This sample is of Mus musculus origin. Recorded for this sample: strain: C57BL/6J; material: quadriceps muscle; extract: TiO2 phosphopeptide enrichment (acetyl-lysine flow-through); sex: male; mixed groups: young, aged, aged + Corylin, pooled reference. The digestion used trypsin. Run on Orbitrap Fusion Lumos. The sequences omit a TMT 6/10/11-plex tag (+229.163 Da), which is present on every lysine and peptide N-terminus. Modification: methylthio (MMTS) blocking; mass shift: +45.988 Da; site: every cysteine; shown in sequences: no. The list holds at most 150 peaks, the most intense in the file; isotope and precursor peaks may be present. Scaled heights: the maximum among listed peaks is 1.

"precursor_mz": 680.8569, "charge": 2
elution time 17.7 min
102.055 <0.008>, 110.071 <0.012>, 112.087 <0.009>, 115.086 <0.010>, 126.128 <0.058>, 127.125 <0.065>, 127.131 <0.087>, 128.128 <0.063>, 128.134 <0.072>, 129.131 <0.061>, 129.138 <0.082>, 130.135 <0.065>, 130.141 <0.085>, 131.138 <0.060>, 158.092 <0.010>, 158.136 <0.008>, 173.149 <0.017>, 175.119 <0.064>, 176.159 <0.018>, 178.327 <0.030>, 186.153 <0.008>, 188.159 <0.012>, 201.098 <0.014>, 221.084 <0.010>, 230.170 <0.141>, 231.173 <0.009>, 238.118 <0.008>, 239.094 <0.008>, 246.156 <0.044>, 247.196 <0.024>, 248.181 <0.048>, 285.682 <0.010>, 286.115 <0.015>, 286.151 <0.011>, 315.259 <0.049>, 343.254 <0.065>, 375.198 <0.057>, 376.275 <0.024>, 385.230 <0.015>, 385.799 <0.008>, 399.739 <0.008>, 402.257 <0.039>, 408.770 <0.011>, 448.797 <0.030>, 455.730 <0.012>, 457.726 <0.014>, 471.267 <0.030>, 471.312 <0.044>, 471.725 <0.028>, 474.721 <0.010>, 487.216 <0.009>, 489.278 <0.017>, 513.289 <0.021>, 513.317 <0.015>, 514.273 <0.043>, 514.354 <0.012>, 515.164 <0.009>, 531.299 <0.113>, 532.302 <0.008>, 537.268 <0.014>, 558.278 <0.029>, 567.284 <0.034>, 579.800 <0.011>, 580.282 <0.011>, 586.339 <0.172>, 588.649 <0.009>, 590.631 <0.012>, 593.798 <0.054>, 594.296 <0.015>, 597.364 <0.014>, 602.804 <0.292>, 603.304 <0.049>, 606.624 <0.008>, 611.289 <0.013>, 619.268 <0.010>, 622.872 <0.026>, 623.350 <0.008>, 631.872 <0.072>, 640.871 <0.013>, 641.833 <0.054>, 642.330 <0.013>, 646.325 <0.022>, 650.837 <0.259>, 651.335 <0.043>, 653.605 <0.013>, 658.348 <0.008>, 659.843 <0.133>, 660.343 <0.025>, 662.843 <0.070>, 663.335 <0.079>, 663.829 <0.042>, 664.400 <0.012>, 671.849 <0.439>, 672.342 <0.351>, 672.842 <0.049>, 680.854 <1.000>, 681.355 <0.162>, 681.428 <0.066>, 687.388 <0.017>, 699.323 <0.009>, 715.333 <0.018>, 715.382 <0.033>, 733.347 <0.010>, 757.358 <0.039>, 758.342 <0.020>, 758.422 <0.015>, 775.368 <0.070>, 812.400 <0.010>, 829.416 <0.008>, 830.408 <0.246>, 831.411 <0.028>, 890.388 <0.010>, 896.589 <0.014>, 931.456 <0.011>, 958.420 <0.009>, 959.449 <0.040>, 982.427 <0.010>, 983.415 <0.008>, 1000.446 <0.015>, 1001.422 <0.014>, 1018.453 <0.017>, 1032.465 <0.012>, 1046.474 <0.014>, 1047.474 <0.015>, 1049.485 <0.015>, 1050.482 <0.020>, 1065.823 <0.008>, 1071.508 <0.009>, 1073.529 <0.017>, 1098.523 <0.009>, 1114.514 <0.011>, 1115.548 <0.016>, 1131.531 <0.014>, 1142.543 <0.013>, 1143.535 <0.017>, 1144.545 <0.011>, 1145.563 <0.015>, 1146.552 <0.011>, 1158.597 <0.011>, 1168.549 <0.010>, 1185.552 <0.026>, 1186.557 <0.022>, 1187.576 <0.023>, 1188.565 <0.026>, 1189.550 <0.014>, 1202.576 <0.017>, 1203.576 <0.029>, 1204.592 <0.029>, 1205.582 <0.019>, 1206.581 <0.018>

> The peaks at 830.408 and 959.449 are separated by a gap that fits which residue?
A difference of 129.041 is observed; it matches glutamate (E), residue mass 129.043.

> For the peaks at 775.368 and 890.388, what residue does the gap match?
The spacing comes out at 115.020. That corresponds to aspartate (D), residue mass 115.027.

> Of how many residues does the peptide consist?
Residues: 9.

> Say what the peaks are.
E immonium at 102.055, R-NH3 immonium at 112.087, reporter ion at 126.128, reporter ion at 127.125, reporter ion at 127.131, reporter ion at 128.128, reporter ion at 128.134, reporter ion at 129.131, reporter ion at 129.138, reporter ion at 130.135, reporter ion at 130.141, reporter ion at 131.138, y1-NH3 at 158.092, y1 at 175.119, whole tag at 230.170, whole tag 13C at 231.173, y2 at 246.156, int ER at 286.151, a1 at 315.259, b1 at 343.254, y3-NH3 at 385.230, y3 at 402.257, b2 at 471.312, y4-H2O at 513.289, y4-NH3 at 514.273, y4 at 531.299, y4 13C at 532.302, b7²⁺ at 558.278, b3 at 586.339, b8²⁺ at 593.798, b8²⁺ 13C at 594.296, y5 at 646.325, parent-H2O²⁺ at 671.849, parent-NH3²⁺ at 672.342, parent-NH3²⁺ 13C at 672.842, parent²⁺ at 680.854, parent²⁺ 13C at 681.355, a4 at 687.388, b4 at 715.382, y6-H2O at 757.358, y6-NH3 at 758.342, y6 at 775.368, b5-H2O at 812.400, b5 at 830.408, b5 13C at 831.411, y7 at 890.388, a6 at 931.456, b6 at 959.449, y8-H2O at 1000.446, y8-NH3 at 1001.422, y8 at 1018.453, b7-NH3 at 1098.523, b7 at 1115.548

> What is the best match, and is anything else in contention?
LQDQ(+0.98)DERAR 99%

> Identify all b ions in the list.
b1, b2, b3, b4, b5, b6, b7 and b8.